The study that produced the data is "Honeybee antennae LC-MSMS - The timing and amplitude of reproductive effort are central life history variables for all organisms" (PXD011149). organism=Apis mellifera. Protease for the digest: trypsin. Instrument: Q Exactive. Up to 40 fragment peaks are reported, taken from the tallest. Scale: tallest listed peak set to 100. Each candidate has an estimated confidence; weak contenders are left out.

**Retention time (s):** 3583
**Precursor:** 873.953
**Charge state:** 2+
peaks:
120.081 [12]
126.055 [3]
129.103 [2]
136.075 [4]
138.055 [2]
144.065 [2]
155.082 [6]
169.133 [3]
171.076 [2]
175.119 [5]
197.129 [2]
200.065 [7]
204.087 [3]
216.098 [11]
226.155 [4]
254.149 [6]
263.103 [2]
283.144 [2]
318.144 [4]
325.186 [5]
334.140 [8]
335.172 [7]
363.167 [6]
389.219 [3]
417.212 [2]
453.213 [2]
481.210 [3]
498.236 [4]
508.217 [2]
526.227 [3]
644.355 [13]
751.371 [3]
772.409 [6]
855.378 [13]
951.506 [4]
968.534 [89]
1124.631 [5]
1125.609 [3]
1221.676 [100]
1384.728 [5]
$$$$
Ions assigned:
imm(F) 120.081
imm(Y) 136.075
PG internal 155.082
VP-CO internal 169.133
y1 175.119
VP internal 197.129
b3 216.098
PGV internal 254.149
YPG internal 318.144
PVQ internal 325.186
a4 335.172
b4 363.167
YPGV internal 417.212
a5 498.236
b5-H2O 508.217
b5 526.227
y5 644.355
y6 772.409
y8-NH3 951.506
y8 968.534
y10 1124.631
y11 1221.676
y12 1384.728
Top candidate: SGAFYPGVPVQPVC[+57.0215]IR
P(correct): 0.99
Mods: carbamidomethylation on C14
Chemical formula: C80H123N21O21S
Cleavages seen: 8 of 15
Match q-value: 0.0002
Protein match: Lysophosphatidylcholine acyltransferase isoform X1 (LOC550970, A0A7M7LPB1)
Location: 221-236
Taxon: Apis mellifera
Observed mass: 1745.891 Da
Residues the ladder does not order: S1-A3, G7-V8, P9-V10, P12-I15